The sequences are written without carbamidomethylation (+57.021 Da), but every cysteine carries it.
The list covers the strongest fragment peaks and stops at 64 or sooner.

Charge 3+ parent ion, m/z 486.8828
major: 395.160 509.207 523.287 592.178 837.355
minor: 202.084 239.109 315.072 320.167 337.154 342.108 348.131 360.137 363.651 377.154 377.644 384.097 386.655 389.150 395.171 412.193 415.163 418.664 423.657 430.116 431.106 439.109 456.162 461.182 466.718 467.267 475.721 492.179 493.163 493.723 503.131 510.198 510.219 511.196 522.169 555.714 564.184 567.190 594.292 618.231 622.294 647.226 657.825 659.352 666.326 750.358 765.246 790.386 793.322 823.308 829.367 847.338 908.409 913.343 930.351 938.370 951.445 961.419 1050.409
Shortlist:
1. HEQNID(-18.01)CGGGYVK - 40%
Fragment matches: 837.355 -> y8, 509.207 -> b4, 523.287 -> y5, 622.294 -> b5, 377.154 -> b3-H2O, 492.179 -> b4-NH3, 239.109 -> a2, 1050.409 -> b10, 475.721 -> y9 2+, 395.171 -> b3, 466.718 -> y9-H2O 2+

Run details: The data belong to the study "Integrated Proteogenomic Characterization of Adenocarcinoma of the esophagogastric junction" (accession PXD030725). Sample origin: Homo sapiens. Recorded for this sample: material: esophagogastric junction tissue. Proteolytic enzyme: trypsin. The peptides were measured on autoflex.